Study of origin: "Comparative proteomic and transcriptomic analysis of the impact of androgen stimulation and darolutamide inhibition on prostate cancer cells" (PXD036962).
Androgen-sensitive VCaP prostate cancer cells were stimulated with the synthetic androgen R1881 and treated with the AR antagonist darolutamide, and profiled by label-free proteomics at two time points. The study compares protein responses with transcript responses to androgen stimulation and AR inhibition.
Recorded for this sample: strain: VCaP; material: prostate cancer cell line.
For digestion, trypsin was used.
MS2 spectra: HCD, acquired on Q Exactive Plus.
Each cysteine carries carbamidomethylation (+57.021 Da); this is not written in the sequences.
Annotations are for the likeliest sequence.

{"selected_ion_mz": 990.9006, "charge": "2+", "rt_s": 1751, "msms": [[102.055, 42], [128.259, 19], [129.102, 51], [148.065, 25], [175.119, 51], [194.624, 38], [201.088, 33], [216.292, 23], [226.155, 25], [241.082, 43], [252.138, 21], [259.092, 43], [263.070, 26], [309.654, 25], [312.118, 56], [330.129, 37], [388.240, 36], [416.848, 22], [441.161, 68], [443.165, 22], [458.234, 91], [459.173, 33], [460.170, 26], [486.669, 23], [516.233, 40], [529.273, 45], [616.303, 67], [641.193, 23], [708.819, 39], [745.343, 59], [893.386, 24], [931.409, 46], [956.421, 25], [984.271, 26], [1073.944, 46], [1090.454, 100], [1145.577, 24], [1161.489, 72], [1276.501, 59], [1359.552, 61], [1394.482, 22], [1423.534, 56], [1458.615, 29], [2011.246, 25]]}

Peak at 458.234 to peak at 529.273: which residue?
The observed gap, 71.039, agrees with the residue mass of alanine (A), 71.037.

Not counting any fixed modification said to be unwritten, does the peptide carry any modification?
Yes, it has oxidation on M6.

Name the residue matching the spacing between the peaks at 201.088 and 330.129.
A gap of 129.041 fits glutamate (E), residue mass 129.043.

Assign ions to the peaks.
175.119  y1
458.234  y4
529.273  y5
616.303  y6
745.343  y7
1090.454  y10
1161.489  y11
1276.501  y12
1423.534  y13
201.088  b2
330.129  b3
459.173  b4
1359.552  y13-CH4SO
1458.615  y14-CH4SO
312.118  b3-H2O
441.161  b4-H2O
102.055  a1
241.082  EE-H2O internal
259.092  EE internal
263.070  M[+15.9949]D internal

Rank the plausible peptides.
EAEEVM[+15.9949]DAGCQESAGPER [0.99]

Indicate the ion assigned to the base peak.
Peak at m/z 1090.454, assigned y10: the last 10 residues (GCQESAGPER), charge 1+.

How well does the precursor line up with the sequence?
Theoretical m/z 990.8991; mass error +1.5 ppm.

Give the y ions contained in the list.
y1, y4, y5, y6, y7, y10, y11, y12 and y13.